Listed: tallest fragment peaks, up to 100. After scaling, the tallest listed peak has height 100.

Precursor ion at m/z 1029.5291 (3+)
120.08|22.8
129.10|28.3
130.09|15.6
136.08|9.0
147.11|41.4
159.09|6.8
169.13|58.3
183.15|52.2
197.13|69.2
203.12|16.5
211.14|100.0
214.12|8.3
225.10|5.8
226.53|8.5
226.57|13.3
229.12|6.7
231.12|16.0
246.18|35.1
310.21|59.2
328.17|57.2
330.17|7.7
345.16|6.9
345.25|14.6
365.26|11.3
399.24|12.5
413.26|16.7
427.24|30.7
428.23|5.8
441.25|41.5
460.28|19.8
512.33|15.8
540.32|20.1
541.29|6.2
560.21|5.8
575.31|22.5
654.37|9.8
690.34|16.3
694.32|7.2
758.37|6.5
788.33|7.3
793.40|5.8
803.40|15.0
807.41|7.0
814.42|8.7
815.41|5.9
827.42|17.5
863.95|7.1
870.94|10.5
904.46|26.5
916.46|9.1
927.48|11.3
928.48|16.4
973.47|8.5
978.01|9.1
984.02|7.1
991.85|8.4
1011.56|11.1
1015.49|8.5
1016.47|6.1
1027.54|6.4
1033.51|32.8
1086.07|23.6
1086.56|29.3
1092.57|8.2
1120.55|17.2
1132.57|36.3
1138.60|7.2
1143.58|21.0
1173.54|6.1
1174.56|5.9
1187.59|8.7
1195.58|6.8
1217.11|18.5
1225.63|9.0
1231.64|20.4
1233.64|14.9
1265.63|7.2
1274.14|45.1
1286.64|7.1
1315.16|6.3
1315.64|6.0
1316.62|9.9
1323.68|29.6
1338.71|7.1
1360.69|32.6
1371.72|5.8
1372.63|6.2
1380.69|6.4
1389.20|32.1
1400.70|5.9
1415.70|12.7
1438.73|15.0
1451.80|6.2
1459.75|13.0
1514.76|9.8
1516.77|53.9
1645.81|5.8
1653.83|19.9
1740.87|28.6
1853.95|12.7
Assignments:
211.14,b2
197.13,int. PV
310.21,b3
169.13,int. PV-28
328.17,int. PVM
1516.77,y14
183.15,a2
1274.14,y23^2
441.25,b4
147.11,y1
1132.57,y10
246.18,y2
1033.51,y9
1360.69,y12
1389.20,y25^2
427.24,int. PVMV
1323.68,y24^2
1740.87,y16
129.10,y1-18
904.46,y8
1086.07,y20^2
120.08,immonium F
575.31,y5
1143.58,y21^2
1231.64,y11
540.32,b5
1653.83,y15
460.28,y4
1217.11,y22^2
827.42,y15^2
1120.55,b10
413.26,a4
203.12,int. VM-28
928.48,b17^2
690.34,y6
231.12,int. VM
512.33,a5
130.09,y1-17
1438.73,y26^2
803.40,y7
1233.64,b11
345.25,y3
1459.75,y13
1853.95,y17
927.48,y17^2
870.94,y16^2
654.37,b6
916.46,b8
978.01,b18^2
814.42,b15^2
1015.49,y9-18
973.47,b9
214.12,int. VN
1265.63,y23-17^2
984.02,y18^2
863.95,b16^2
345.16,int. MVN
229.12,int. VE
1027.54,b19^2
1380.69,y25-17^2
1315.16,y24-17^2
1016.47,y9-17
225.10,int. SH
Proposed sequence: LPVMVNFDGFIISHGVEVVETLDDDVVK (very strong)
Modified residues: none
Elemental formula: C140H220N32O44S
Monoisotopic mass: 3085.5682 Da
Cleavages seen: 26 of 27
Organism: Fervidobacterium pennivorans
Order taken from the database: L1-P2

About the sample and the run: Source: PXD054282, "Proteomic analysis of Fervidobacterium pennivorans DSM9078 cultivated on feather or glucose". Sample species: Fervidobacterium pennivorans DSM 9078. Conditions of this sample: strain: DSM 9078; genome: CP003260. Proteins were proteolysed with trypsin. Note that the instrument was Orbitrap Exploris 480.